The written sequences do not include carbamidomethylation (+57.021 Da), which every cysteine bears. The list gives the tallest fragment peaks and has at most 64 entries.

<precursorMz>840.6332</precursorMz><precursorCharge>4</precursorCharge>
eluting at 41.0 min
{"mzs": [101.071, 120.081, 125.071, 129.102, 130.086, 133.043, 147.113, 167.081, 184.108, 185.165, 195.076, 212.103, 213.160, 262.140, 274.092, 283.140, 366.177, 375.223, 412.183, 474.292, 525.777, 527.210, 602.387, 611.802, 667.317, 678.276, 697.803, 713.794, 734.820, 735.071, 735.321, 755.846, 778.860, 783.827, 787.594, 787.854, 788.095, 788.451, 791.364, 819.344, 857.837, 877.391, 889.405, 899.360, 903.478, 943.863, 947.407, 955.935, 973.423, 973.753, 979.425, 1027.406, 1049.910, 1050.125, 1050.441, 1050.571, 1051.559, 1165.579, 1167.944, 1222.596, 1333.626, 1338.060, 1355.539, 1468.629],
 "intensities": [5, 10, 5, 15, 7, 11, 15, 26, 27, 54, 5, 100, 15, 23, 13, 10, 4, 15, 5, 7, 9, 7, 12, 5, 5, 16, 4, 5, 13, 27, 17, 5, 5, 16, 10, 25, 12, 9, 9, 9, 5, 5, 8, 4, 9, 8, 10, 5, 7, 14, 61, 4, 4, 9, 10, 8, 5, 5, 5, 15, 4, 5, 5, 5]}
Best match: LVPNPGQEDNDRDGVGDACQGDFDADKVIDK
Chance of being right: 99%
Not ruled out: nothing close
Modifications: only the fixed ones | Chemical formula: C138H215N41O55S | Matched intensity: 46% | Backbone bonds with an ion: 15 of 30 | Order taken from the database: L1-V2, P3-N4, P5-V15, G16-D17, C19-Q20, A25-D26
Fragment assignments:
- y1, 147.113
- y2, 262.140
- y3, 375.223
- y4, 474.292
- y5, 602.387
- y7, 788.451
- y8, 903.478
- y9(2+), 525.777
- y10, 1165.579
- y11, 1222.596
- y11(2+), 611.802
- y13(2+), 755.846
- y14(2+), 791.364
- y16(2+), 877.391
- y27(2+), 1468.629
- y27(3+), 979.425
- y29(4+), 787.594
- b2, 213.160
- y1-H2O, 129.102
- y1-NH3, 130.086
- y12-NH3, 1333.626
- y12-NH3(2+), 667.317
- a2, 185.165
- internal-PGQ, 283.140
- internal-PNPG, 366.177
- internal-PGQE, 412.183
- internal-PGQED, 527.210
- Q immonium, 101.071
- F immonium, 120.081
- C(cam) immonium, 133.043

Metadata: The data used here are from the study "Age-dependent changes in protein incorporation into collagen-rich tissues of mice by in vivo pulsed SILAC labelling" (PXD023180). Source species: Mus musculus. The protease used was trypsin. Ions fragmented via HCD.